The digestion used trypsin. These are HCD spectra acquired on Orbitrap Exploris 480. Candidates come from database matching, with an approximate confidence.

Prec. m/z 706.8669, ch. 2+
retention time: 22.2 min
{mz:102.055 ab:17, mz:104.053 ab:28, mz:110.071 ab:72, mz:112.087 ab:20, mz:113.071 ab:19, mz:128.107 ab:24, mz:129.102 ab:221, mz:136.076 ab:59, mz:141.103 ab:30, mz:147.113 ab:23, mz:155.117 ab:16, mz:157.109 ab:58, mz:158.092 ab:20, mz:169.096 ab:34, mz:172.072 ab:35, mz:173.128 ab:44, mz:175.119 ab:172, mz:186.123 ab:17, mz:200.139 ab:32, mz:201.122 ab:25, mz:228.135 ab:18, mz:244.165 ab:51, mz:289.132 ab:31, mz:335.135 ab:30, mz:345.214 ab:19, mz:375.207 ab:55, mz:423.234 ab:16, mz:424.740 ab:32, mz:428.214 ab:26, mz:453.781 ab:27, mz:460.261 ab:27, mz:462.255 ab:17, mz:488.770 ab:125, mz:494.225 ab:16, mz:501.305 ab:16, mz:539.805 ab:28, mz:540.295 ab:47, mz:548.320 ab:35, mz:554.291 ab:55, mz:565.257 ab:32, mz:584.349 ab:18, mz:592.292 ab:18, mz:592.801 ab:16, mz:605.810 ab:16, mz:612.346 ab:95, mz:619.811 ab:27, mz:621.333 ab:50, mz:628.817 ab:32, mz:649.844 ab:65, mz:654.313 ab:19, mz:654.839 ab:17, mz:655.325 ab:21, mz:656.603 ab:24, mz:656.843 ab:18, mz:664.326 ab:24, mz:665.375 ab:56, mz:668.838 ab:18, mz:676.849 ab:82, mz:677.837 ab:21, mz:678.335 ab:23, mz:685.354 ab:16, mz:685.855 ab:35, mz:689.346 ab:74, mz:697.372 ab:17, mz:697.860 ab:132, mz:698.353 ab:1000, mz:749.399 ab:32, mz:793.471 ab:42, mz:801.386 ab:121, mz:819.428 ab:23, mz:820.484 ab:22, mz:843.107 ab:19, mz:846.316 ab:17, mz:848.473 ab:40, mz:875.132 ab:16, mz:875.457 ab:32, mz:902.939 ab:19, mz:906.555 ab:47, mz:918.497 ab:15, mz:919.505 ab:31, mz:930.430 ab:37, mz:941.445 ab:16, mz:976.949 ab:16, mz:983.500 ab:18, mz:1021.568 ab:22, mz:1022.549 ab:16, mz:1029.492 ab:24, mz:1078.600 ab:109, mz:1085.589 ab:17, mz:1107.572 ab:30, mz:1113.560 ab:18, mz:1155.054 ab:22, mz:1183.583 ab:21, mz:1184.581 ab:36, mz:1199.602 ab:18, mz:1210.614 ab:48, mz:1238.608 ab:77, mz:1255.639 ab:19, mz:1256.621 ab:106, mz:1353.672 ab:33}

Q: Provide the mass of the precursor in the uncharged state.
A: It is 1411.719 Da, since (m/z − 1.00728) × 2 gives that value.

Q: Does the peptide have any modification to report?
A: No, none to report.

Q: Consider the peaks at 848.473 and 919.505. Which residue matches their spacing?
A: Subtraction gives 71.032, which matches the residue mass of alanine (A) (71.037).

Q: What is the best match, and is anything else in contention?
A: RGGLVEHVAGMMR
Est. probability: 0.99

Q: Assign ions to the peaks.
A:
102.06	immonium E
104.05	immonium M
110.07	immonium H
112.09	immonium R-NH3
157.11	y1-H2O
158.09	y1-NH3
175.12	y1
228.14	internal GGL
289.13	y2-NH3
375.21	b7(2+)
424.74	b8(2+)
460.26	b9(2+)
488.77	b10(2+)
494.23	y4
554.29	b11(2+)
565.26	y5
584.35	a6
612.35	b6
619.81	b12(2+)
628.82	y12(2+)
664.33	y6
697.86	prec-H2O(2+)
698.35	prec-NH3(2+)
749.40	b7
801.39	y7
820.48	a8
848.47	b8
919.51	b9
930.43	y8
1029.49	y9
1107.57	b11
1199.60	y11
1210.61	a12
1238.61	b12
1256.62	y12